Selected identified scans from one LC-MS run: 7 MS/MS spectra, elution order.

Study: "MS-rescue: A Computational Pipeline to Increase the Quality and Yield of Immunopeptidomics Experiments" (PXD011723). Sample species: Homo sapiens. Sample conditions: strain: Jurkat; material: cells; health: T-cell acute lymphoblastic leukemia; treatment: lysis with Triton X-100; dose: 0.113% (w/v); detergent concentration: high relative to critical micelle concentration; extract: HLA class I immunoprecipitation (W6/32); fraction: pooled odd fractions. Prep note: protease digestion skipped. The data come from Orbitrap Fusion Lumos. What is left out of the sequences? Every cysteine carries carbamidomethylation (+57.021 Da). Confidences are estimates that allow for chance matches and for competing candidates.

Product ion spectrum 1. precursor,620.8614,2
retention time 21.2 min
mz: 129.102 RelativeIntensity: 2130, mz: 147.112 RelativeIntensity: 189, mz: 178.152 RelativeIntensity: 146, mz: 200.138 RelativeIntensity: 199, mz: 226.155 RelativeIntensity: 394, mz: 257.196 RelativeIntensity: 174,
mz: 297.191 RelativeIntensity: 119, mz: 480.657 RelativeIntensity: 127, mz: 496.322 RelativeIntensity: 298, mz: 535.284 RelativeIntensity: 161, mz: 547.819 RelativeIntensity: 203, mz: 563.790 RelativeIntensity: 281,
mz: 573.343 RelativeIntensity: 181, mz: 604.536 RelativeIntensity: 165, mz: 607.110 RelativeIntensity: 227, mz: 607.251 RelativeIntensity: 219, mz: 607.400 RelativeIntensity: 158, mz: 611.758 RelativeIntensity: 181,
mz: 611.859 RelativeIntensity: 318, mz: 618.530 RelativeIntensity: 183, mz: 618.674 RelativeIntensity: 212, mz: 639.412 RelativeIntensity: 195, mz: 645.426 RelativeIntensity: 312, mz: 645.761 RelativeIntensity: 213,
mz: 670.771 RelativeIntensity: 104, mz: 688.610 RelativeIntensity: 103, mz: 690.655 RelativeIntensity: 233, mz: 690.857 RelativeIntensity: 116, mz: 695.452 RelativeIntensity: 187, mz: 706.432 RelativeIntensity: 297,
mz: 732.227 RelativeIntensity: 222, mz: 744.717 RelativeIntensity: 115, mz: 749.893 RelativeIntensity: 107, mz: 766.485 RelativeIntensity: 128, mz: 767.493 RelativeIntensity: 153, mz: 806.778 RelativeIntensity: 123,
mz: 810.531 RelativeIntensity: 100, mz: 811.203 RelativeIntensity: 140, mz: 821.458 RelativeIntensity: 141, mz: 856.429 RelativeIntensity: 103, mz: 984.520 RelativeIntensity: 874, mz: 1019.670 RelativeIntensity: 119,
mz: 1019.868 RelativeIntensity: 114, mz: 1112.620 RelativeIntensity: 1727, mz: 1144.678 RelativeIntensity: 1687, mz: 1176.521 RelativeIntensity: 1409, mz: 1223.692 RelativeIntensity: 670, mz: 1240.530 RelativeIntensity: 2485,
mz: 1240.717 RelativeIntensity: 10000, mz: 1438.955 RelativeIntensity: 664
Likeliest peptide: KKYDKFRQK [90%]
Peak assignments:
y1-H2O: 129.102
y1: 147.112
b2: 257.196
b4: 535.284
p-H2O^2: 611.859
y5: 706.432
y6: 821.458
y7: 984.520
y8: 1112.620
p: 1240.717

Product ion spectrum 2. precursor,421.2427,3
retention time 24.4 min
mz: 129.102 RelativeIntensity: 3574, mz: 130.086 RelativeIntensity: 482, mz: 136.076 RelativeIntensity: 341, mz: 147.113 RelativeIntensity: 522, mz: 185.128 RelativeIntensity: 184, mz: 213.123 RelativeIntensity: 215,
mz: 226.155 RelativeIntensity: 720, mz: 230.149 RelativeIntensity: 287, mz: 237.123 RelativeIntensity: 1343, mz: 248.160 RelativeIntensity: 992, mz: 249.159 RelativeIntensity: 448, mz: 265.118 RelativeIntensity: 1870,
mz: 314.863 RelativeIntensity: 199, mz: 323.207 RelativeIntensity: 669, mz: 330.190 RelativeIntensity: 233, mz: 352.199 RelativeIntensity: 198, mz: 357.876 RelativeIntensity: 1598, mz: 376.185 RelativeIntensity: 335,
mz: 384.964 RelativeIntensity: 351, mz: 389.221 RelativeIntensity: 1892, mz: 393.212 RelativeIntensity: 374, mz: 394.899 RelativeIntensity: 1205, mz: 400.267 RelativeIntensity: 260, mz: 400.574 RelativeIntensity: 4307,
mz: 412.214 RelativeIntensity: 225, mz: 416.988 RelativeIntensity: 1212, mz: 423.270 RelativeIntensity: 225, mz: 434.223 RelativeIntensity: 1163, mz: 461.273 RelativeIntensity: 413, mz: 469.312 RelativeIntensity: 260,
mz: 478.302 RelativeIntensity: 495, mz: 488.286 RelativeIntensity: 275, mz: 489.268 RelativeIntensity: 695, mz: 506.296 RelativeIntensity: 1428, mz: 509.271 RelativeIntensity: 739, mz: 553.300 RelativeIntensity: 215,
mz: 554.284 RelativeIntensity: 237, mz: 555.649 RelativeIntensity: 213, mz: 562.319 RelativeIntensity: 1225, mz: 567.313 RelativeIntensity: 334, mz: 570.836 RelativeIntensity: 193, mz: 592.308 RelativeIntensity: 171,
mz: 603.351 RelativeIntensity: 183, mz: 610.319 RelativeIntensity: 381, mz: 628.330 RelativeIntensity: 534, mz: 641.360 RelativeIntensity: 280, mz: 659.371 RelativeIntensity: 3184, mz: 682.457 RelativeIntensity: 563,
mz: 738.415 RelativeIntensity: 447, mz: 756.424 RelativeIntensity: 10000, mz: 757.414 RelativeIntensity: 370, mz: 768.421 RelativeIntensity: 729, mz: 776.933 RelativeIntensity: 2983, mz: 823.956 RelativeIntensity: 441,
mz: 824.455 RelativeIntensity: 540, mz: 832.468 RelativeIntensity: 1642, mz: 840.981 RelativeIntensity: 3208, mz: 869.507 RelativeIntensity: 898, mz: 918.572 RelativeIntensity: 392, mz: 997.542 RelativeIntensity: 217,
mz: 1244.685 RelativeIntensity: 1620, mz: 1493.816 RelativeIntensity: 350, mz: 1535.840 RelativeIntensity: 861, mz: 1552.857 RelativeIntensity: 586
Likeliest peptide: KTYIPPKGETK [99%]
Peak assignments:
y1-H2O: 129.102
y1-NH3: 130.086
Y immonium: 136.076
y1: 147.113
b2-NH3: 213.123
b2: 230.149
y2: 248.160
internal PPK: 323.207
y6^2: 330.190
b3-NH3: 376.185
b3: 393.212
y4: 434.223
a4: 478.302
b4-H2O: 488.286
b4-NH3: 489.268
b4: 506.296
internal PPKGE: 509.271
y5: 562.319
y10^2: 567.313
b5: 603.351
internal PPKGET: 610.319
y6-H2O: 641.360
y6: 659.371
y7-H2O: 738.415
y7: 756.424
y8: 869.507
b9-NH3: 997.542

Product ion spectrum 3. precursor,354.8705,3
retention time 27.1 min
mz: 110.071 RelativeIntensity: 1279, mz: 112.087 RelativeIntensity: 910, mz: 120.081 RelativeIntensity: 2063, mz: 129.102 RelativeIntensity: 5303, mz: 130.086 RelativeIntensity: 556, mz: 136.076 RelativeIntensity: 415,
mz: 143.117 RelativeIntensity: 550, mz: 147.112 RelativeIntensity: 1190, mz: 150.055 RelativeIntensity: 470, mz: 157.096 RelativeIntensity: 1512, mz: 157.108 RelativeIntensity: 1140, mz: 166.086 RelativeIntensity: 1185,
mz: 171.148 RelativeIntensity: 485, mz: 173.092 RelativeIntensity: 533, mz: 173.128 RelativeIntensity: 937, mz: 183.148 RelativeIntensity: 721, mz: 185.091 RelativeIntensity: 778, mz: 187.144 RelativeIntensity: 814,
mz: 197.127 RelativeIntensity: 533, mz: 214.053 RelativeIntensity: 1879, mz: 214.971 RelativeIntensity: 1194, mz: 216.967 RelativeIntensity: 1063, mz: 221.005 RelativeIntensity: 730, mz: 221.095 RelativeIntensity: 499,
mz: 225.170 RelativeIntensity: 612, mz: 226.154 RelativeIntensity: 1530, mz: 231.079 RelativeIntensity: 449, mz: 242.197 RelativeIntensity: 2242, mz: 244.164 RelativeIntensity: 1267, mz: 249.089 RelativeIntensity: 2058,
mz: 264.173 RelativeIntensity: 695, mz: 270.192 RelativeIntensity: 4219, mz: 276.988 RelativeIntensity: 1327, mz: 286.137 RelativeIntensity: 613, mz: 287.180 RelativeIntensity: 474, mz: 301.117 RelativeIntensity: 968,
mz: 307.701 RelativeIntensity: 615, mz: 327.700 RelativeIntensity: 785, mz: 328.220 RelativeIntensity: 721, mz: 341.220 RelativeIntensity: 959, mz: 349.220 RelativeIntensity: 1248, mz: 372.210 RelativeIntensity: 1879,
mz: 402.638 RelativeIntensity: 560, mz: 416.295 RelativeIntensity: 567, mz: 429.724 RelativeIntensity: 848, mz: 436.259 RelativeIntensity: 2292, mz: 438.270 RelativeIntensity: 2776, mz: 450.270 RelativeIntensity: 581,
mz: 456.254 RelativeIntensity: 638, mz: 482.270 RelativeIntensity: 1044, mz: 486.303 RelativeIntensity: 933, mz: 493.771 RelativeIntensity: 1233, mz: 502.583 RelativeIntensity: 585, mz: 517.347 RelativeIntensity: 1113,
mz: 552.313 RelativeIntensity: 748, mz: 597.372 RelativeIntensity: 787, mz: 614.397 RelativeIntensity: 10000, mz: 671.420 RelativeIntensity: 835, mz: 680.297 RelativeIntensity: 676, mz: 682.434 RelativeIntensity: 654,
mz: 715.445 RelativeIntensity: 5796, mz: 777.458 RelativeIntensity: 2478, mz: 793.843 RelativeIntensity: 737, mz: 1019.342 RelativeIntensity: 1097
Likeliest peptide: VTM[Oxidation]TPTRLK [99%]
Peak assignments:
R-NH3 immonium: 112.087
y1-H2O: 129.102
y1-NH3: 130.086
y1: 147.112
a2: 173.128
y5^2: 307.701
y6-H2O^2: 349.220
y3: 416.295
y8-CH4SO^2: 450.270
internal TPTR: 456.254
y8^2: 482.270
y4: 517.347
y5-NH3: 597.372
y5: 614.397
y6: 715.445

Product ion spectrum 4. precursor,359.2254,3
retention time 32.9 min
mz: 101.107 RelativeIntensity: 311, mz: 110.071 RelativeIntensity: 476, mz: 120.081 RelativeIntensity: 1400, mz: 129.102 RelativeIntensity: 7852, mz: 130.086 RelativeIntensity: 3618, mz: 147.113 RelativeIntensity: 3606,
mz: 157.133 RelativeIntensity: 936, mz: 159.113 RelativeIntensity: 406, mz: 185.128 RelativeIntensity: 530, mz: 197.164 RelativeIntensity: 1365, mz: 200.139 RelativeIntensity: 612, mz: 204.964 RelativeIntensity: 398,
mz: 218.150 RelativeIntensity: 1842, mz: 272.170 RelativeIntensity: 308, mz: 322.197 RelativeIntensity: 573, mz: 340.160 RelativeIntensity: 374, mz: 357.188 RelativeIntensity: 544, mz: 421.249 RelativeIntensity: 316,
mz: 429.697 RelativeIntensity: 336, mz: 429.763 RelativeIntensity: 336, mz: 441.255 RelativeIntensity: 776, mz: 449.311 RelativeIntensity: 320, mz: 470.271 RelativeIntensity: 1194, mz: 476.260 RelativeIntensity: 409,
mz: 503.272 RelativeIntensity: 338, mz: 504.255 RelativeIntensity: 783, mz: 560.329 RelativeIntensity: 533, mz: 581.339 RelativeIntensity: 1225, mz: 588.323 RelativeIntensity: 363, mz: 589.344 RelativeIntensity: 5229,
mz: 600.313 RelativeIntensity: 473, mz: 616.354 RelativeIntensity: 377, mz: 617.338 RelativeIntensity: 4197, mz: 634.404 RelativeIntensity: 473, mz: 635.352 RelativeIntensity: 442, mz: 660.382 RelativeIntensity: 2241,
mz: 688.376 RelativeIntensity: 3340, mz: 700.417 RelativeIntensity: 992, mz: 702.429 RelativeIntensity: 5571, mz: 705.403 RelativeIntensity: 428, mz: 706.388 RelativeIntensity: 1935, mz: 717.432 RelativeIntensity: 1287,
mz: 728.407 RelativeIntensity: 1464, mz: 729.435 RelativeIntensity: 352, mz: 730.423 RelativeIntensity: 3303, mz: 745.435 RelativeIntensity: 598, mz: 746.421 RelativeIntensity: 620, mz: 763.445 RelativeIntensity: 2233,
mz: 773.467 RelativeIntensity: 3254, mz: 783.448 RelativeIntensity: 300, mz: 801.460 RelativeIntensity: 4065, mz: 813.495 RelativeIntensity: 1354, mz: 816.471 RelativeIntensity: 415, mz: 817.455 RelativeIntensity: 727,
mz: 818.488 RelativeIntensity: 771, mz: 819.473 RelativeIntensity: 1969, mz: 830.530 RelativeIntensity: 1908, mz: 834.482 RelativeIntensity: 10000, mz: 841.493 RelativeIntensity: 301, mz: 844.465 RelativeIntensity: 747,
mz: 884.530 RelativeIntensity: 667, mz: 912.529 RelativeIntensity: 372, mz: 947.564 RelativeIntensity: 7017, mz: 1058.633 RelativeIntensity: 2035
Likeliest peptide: KLAERFLAK [99%]
Peak assignments:
a1: 101.107
F immonium: 120.081
y1-H2O: 129.102
y1-NH3: 130.086
y1: 147.113
y2-H2O: 200.139
y2: 218.150
internal AER: 357.188
b7-NH3^2: 421.249
b7^2: 429.763
internal LAER: 470.271
internal AERF: 504.255
b5-NH3: 581.339
y5: 634.404
b6-NH3: 728.407
b6: 745.435
y6-NH3: 746.421
y6: 763.445
y7-H2O: 816.471
y7-NH3: 817.455
y7: 834.482
b7-NH3: 841.493
b8-NH3: 912.529
y8: 947.564

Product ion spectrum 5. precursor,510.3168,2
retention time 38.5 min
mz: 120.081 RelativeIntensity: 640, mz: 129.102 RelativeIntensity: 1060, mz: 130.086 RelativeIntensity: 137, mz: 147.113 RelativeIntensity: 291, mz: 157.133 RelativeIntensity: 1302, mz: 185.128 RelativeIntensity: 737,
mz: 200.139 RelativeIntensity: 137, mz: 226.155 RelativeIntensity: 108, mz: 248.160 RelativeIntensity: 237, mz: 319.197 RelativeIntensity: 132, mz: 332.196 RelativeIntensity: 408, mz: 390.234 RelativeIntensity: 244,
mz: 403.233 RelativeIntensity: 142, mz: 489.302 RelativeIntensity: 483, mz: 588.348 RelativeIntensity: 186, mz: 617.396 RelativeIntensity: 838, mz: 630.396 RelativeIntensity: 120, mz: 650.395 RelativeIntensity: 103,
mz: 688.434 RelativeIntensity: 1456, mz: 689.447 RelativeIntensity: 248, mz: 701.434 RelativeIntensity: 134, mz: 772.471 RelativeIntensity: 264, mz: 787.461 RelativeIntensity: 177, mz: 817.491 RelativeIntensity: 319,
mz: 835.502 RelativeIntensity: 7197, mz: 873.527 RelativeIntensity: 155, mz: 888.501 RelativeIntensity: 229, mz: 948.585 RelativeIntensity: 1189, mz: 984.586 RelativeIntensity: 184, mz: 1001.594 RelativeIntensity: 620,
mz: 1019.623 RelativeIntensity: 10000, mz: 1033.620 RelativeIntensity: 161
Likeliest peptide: ALFAKVAATK [99%]
Peak assignments:
F immonium: 120.081
y1-H2O: 129.102
y1-NH3: 130.086
y1: 147.113
a2: 157.133
b2: 185.128
internal AK: 200.139
y2: 248.160
y3: 319.197
b3: 332.196
y4: 390.234
b4: 403.233
y5: 489.302
y6: 617.396
b6: 630.396
y7: 688.434
b7: 701.434
b8: 772.471
y8-H2O: 817.491
y8: 835.502
y9: 948.585
p: 1019.623

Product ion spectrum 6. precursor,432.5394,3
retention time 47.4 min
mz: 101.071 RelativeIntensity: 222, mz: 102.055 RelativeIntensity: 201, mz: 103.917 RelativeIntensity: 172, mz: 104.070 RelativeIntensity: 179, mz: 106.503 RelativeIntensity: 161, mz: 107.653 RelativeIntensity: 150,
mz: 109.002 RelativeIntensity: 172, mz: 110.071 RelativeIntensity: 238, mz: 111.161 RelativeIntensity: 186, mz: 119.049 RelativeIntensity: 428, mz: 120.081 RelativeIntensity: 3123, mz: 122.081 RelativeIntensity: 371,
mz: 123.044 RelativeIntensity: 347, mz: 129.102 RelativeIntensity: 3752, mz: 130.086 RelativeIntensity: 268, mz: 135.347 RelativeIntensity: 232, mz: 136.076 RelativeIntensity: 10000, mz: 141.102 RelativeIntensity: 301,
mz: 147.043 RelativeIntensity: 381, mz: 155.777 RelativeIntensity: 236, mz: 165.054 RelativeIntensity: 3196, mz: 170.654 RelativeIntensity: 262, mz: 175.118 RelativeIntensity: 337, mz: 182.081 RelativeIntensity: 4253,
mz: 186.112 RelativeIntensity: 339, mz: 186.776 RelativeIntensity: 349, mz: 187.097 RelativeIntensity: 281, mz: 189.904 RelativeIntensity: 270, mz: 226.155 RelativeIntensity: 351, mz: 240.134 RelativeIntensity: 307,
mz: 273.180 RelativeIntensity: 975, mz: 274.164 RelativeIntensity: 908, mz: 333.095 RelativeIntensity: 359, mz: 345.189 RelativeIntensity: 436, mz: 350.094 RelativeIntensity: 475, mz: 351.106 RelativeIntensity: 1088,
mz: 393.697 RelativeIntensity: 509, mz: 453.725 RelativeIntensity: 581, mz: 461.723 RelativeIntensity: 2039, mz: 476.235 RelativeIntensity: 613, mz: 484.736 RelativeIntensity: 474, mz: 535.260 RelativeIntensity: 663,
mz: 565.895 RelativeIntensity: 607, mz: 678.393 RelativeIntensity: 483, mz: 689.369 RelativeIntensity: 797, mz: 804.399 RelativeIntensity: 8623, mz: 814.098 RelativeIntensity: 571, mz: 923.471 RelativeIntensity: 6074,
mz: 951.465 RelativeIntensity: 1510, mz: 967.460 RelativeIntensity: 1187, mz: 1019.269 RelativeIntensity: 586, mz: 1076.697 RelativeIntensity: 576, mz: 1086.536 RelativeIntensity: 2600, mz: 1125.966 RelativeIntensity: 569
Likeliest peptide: FRKEAGDFYY [90%]
Peak assignments:
E immonium: 102.055
F immonium: 120.081
Y immonium: 136.076
y1: 182.081
b6^2: 345.189
b7-H2O^2: 393.697
b8^2: 476.235
b6: 689.369
b7: 804.399
a8: 923.471
b8: 951.465

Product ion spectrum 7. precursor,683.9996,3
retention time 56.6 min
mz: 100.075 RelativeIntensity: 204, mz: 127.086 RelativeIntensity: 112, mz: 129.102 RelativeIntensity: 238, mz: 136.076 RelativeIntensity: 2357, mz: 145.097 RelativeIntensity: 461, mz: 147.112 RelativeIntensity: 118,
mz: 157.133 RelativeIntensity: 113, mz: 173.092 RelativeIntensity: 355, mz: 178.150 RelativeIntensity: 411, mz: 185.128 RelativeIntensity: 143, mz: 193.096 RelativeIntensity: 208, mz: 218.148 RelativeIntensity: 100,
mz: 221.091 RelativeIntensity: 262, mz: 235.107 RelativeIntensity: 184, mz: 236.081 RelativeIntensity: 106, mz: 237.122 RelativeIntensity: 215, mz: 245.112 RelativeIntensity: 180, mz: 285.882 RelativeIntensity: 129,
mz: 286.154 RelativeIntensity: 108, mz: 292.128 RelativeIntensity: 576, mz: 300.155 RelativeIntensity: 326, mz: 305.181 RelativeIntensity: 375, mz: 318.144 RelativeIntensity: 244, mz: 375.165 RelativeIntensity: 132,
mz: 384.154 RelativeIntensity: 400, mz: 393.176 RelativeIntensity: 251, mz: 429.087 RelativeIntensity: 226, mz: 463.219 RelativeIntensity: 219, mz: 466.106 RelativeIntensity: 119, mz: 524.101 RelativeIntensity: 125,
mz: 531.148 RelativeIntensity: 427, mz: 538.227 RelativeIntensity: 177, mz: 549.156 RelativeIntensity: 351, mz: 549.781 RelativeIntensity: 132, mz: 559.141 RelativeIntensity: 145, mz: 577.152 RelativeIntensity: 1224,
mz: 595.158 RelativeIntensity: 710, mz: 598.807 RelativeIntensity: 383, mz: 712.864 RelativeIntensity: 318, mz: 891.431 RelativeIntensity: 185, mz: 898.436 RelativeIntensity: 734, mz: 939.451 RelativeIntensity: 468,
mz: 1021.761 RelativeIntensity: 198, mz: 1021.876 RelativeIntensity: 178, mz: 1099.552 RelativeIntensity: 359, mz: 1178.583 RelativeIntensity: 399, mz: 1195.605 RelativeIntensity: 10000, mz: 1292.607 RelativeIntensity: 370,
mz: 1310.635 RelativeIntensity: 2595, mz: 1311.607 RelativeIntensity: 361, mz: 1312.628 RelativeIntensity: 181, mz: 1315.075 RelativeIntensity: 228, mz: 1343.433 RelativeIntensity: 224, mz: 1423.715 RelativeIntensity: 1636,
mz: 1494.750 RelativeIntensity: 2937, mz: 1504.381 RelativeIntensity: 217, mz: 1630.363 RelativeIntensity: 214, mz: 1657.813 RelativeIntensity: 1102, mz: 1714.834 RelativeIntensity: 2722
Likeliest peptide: ATYGYALDPSLDNHQVSAK [99%]
Peak assignments:
y1-H2O: 129.102
Y immonium: 136.076
a2: 145.097
y1: 147.112
internal AL-CO: 157.133
b2: 173.092
internal AL: 185.128
internal YG-CO: 193.096
y2: 218.148
internal YG: 221.091
internal YA: 235.107
internal GYA: 292.128
internal ALD: 300.155
y3: 305.181
b3-H2O: 318.144
b4-H2O: 375.165
internal YGY: 384.154
b4: 393.176
internal YALD: 463.219
b5-H2O: 538.227
y10^2: 549.781
y8: 898.436
y17^2: 939.451
y11-NH3: 1178.583
y11: 1195.605
y12: 1310.635
y13: 1423.715
y14: 1494.750
y15: 1657.813
y16: 1714.834